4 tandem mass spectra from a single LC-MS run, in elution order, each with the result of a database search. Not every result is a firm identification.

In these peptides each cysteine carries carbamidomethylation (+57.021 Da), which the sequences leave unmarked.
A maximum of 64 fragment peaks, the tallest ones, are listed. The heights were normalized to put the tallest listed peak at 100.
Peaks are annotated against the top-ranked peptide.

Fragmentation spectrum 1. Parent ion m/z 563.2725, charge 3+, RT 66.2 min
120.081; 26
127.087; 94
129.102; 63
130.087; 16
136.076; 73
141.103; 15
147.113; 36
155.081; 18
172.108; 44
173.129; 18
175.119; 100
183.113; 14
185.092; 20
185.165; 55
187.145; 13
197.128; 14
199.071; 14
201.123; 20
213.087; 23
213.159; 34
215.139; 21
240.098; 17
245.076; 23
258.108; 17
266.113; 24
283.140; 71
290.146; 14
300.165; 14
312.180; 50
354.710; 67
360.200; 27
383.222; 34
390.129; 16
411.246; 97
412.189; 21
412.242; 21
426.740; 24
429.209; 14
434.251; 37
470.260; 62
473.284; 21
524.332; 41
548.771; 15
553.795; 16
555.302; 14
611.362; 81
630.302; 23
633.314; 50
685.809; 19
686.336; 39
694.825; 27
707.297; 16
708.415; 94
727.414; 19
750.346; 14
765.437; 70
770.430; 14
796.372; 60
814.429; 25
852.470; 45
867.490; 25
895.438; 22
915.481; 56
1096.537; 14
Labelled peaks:
175.119 y1
411.246 y3
708.415 y6
127.087 int(GP-28)
611.362 y5
136.076 Imm-Y
283.140 b2-17
765.437 y7
354.710 y6(2+)
185.165 int(IV-28)
312.180 y2
852.470 y8
172.108 b1
524.332 y4
383.222 y7(2+)
213.159 int(IV)
694.825 y12(2+)
426.740 y8(2+)
245.076 int(DE)
630.302 y11(2+)
185.092 int(PS)
201.123 int(SI)
155.081 int(GP)
173.129 int(SI-28)
258.108 int(QE)
240.098 int(QE-18)
707.297 b5
548.771 y10(2+)
183.113 int(SI-18)
300.165 b2
1096.537 y10
750.346 y13-17(2+)
429.209 b3
Likeliest peptide: [Carbamyl]-KQEYDESGPSIVHR (confidence 99%)

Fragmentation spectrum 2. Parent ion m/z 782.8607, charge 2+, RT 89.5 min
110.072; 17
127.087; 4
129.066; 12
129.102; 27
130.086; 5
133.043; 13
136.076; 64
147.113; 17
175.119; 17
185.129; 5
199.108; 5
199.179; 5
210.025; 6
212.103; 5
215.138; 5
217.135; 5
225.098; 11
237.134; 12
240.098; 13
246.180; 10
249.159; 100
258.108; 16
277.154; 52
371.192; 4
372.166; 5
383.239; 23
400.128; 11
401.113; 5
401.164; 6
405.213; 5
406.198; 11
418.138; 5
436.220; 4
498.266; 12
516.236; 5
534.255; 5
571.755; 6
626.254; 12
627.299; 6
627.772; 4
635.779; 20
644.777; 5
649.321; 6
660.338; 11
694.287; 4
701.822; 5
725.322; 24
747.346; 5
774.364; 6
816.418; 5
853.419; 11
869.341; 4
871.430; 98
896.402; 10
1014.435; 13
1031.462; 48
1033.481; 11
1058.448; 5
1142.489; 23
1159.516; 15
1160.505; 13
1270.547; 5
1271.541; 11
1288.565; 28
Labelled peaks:
249.159 a2
871.430 y7
136.076 Imm-Y
277.154 b2
1031.462 y8
1288.565 y10
129.102 y1-18
725.322 int(PFEDHV)
1142.489 y9-17
383.239 y3
635.779 y10-18(2+)
110.072 Imm-H
147.113 y1
258.108 int(Q[Deamidated]Q)
1159.516 y9
1014.435 y8-17
133.043 Imm-C(cam)
237.134 int(HV)
626.254 int(PFEDH)
498.266 y4
406.198 b3
1271.541 y10-17
853.419 y7-18
246.180 y2
774.364 y6
627.299 y5
571.755 y9-17(2+)
130.086 y1-17
644.777 y10(2+)
534.255 b4
1270.547 y10-18
418.138 int(Q[Deamidated]QC)
516.236 y8(2+)
694.287 b5
436.220 y7(2+)
371.192 int(LQ[Deamidated]Q)
Likeliest peptide: YLQ[Deamidated]QCPFEDHVK (confidence 60%) or YLQQ[Deamidated]CPFEDHVK (confidence 40%)
The site of the modification is ambiguous.

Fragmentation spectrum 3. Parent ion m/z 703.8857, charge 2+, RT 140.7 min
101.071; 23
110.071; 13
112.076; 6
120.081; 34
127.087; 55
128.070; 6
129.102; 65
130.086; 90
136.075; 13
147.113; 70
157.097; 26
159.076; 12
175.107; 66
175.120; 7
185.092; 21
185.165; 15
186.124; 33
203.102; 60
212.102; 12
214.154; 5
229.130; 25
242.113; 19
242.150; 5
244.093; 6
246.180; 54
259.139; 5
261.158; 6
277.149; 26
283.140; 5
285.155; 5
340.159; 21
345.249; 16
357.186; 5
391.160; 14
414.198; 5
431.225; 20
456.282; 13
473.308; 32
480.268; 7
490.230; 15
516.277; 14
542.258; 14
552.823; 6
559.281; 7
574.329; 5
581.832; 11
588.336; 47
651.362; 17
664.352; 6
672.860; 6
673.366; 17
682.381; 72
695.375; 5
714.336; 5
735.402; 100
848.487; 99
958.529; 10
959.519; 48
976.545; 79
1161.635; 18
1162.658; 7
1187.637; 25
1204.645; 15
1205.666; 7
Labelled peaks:
735.402 y6
848.487 y7
130.086 y1-17
976.545 y8
147.113 y1
175.107 a2
129.102 y1-18
203.102 b2
246.180 y2
959.519 y8-17
588.336 y5
120.081 Imm-F
473.308 y4
229.130 int(GK[Carbamyl])
1187.637 y10-17
101.071 Imm-Q
185.092 b2-18
431.225 b4
242.113 b3-18
345.249 y3
490.230 int(FDQV)
542.258 b5-17
391.160 int(FDQ)
456.282 y4-17
159.076 int(TG)
958.529 y8-18
559.281 b5
244.093 int(DQ)
261.158 int(LF)
695.375 precursor-17(2+)
214.154 int(QL-28)
357.186 int(GK[Carbamyl]Q)
414.198 b4-17
242.150 int(QL)
574.329 y9(2+)
Likeliest peptide: TTGK[Carbamyl]QLFDQVVK (confidence 75%) or [Carbamyl]-TTGKQLFDQVVK (confidence 20%)
The site of the modification is ambiguous.

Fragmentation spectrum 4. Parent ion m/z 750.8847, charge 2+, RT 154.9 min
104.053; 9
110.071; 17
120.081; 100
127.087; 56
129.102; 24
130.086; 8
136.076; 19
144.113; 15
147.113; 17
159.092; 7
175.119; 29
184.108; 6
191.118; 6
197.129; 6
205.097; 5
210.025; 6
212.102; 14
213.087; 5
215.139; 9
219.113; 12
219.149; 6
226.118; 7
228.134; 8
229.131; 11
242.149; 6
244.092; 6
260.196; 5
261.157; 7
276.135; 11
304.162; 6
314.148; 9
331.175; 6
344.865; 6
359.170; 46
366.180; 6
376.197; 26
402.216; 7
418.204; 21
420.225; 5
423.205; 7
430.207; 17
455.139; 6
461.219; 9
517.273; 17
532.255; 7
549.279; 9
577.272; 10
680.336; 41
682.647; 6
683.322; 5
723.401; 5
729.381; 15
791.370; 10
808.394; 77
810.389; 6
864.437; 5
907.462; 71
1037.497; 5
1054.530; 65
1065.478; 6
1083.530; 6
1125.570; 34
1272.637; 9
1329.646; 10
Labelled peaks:
120.081 Imm-F
808.394 y6
907.462 y7
1054.530 y8
359.170 b3-17
680.336 y5
1125.570 y9
175.119 y1
376.197 b3
418.204 y3
136.076 Imm-Y
517.273 y4
430.207 b4-17
144.113 a1
212.102 b2-17
219.113 int(FA)
229.131 b2
276.135 int(GFA)
791.370 y6-17
577.272 b5-17
1329.646 y11
1272.637 y10
228.134 int(VQ)
402.216 b7-18(2+)
423.205 int(GFAF)
244.092 int(NE)
191.118 int(FA-28)
366.180 int(FAF)
304.162 y2
205.097 int(GF)
1037.497 y8-17
Likeliest peptide: [Carbamyl]-KGFAFVQYVNER (confidence 99%)

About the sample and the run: The sample was prepared from Homo sapiens. Conditions of this sample: strain: LoVo. Fragmentation was carried out by HCD.